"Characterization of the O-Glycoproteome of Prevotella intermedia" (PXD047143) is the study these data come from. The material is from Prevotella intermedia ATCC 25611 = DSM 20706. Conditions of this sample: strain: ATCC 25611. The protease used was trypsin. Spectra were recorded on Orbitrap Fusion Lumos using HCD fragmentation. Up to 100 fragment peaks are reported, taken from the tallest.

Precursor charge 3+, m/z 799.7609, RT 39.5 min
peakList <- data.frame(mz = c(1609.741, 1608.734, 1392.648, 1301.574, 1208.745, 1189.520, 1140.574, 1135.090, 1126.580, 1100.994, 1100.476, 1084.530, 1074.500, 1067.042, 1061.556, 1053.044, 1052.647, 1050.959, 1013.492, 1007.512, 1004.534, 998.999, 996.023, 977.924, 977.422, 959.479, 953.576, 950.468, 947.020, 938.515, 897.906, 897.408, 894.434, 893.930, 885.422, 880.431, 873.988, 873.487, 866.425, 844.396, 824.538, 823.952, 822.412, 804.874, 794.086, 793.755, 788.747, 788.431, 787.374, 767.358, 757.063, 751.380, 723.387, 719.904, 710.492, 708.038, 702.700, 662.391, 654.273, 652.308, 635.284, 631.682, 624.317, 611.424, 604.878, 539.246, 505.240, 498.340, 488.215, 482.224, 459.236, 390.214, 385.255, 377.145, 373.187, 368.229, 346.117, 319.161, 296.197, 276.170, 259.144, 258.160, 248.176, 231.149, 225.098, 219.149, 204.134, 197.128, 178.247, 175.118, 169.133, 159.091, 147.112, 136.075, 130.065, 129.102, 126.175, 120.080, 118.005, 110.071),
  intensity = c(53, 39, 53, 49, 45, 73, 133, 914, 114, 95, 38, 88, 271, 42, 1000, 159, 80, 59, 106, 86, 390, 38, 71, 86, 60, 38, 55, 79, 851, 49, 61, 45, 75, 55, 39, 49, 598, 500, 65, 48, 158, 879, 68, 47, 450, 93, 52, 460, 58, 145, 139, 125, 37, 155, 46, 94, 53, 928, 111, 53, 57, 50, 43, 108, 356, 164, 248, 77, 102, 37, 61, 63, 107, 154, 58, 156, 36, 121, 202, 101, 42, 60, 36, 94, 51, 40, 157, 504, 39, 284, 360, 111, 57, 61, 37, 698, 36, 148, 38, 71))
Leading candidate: KFNDFVAHDDRVENVILPLR (prob. 0.99)
Modified residues: none
Molecular formula: C108H169N31O31
Calculated monoisotopic mass: 2396.2601 Da
Precursor error: +0.3 ppm
Intensity explained: 71%
Bonds covered: 18 of 19
Observed mass: 2396.261 Da
Order not fixed by the main ion series: P18-L19
Explained peaks: 110.071 = imm(H), 120.080 = imm(F), 175.118 = y1, 248.176 = a2, 258.160 = b2-H2O, 259.144 = b2-NH3, 276.170 = b2, 368.229 = y3-NH3, 373.187 = b3-NH3, 377.145 = internal-FND, 385.255 = y3, 390.214 = b3, 488.215 = b4-NH3, 498.340 = y4, 505.240 = b4, 604.878 = y10^2+, 611.424 = y5, 624.317 = a5, 635.284 = b5-NH3, 652.308 = b5, 662.391 = y11^2+, 708.038 = y18^3+, 710.492 = y6, 719.904 = y12^2+, 723.387 = a6, 751.380 = b6, 757.063 = y19^3+, 787.374 = b13^2+, 788.431 = y13^2+, 793.755 = precursor-H2O^3+, 794.086 = precursor-NH3^3+, 822.412 = b7, 823.952 = y14^2+, 824.538 = y7, 844.396 = b14^2+, 873.487 = y15^2+, 873.988 = y15^2+ M+1, 885.422 = b15-NH3^2+, 893.930 = b15^2+, 894.434 = b15^2+ M+1, 938.515 = y16-NH3^2+, 947.020 = y16^2+, 950.468 = b16^2+, 953.576 = y8, 959.479 = b8, 996.023 = y17-NH3^2+, 1004.534 = y17^2+, 1052.647 = y9, 1053.044 = y18-NH3^2+, 1061.556 = y18^2+, 1074.500 = b9, 1126.580 = y19-NH3^2+, 1135.090 = y19^2+, 1189.520 = b10, 1208.745 = y10